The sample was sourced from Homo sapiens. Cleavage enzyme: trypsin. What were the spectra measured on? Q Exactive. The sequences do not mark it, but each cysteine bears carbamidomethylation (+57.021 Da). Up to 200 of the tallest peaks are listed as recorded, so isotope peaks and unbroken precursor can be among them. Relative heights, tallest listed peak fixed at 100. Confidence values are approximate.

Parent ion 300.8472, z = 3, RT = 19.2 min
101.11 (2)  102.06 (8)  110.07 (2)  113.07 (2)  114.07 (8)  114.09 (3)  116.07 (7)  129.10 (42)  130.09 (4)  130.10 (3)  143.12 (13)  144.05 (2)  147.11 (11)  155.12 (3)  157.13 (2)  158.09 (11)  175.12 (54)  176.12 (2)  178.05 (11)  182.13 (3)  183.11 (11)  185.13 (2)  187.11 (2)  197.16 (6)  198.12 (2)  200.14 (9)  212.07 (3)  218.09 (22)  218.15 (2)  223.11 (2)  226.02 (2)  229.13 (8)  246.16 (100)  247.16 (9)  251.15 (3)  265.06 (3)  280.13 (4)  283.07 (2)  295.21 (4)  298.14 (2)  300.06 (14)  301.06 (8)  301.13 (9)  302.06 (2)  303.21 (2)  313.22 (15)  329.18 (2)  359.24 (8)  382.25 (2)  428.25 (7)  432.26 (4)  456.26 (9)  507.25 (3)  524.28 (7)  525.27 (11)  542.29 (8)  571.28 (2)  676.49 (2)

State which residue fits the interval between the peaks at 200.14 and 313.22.
Taking the difference yields 113.08, in agreement with leucine or isoleucine (L/I), residue mass 113.08.

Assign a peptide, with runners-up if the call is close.
KALDNLAR
Posterior probability: 0.99

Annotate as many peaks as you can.
y2 at 246.16; y1 at 175.12; b3 at 313.22; b2-NH3 at 183.11; b5-NH3 at 525.27; y1-NH3 at 158.09; y2 M+1 at 247.16; y4-NH3 at 456.26; b2 at 200.14; y2-NH3 at 229.13; y3 at 359.24; b5 at 542.29; b5-H2O at 524.28; b4 at 428.25; b3-H2O at 295.21; b2-H2O at 182.13; y1 M+1 at 176.12; int. AL at 185.13; a1 at 101.11; int. AL-CO at 157.13; y5-NH3 at 571.28

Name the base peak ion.
It is y2 at m/z 246.16: the last 2 residues (AR), charge 1+.

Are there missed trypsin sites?
Yes: after K1 (1 in all).